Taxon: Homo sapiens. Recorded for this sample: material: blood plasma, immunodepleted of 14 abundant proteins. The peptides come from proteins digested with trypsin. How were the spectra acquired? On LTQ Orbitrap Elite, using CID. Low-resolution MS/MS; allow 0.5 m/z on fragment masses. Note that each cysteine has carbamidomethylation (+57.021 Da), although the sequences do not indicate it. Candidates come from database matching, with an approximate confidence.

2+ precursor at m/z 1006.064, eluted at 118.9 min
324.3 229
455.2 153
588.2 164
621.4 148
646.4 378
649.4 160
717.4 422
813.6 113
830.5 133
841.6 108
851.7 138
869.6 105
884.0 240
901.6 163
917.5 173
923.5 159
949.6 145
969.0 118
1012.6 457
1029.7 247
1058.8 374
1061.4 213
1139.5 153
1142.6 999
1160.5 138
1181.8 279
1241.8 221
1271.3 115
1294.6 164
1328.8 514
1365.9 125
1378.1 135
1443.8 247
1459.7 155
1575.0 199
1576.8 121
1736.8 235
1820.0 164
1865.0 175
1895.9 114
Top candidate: LPLLMDSVIQALAELEQK, probability 0.99
Calculated mass: 2010.1071 Da
Backbone bonds with an ion: 14 of 17
Protein match: N-acetylmuramoyl-L-alanine amidase (PGLYRP2, Q96PD5)
Location: 23-40
Organism: Homo sapiens
Observed mass: 2010.113 Da
Stretches of unproven order: P2-L3, E14-E16
Assigned peaks: 1142.6: y10 | 1328.8: y12 | 1012.6: y9-NH3 | 717.4: y6 | 646.4: y5 | 1181.8: b11 | 1029.7: y9 | 1443.8: y13 | 1736.8: b16 | 324.3: b3 | 1241.8: y11 | 1575.0: y14 | 1865.0: b17 | 1294.6: b12 | 901.6: y8 | 621.4: y11 2+ | 949.6: y17 2+ | 830.5: y7 | 1365.9: b13 | 813.6: y7-NH3 | 841.6: a8 | 869.6: b8